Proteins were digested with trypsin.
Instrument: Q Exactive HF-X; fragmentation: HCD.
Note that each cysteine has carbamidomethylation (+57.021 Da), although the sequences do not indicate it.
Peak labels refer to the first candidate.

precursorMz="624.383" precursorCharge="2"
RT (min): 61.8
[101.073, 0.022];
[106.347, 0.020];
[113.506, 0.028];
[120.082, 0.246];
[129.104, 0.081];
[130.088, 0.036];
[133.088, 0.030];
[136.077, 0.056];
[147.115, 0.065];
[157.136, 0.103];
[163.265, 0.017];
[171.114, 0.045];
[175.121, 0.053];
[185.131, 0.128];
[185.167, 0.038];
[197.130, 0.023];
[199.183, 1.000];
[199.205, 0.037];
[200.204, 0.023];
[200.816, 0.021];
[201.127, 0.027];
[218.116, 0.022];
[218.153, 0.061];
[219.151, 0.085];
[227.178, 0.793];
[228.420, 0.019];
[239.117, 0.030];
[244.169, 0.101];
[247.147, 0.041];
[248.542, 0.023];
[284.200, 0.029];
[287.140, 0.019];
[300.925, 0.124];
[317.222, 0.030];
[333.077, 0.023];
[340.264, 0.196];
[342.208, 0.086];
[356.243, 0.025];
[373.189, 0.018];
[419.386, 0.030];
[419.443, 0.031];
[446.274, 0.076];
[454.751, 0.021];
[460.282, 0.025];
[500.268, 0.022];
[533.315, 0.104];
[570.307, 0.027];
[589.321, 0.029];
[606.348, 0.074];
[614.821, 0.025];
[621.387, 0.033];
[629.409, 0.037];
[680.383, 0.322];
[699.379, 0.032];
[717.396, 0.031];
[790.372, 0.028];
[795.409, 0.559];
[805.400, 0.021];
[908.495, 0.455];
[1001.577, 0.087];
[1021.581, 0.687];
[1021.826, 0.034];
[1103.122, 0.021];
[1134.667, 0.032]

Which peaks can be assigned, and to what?
y1 175.121, y4 446.274, y5 533.315, y6 680.383, y7 795.409, y8 908.495, y8^2 454.751, y9 1021.581, y10 1134.667, b2 227.178, b3 340.264, a2 199.183, int. LLD 342.208, F immonium 120.082

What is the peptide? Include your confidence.
LILLDFSGTLR
Confidence: 0.99
Could also be: nothing close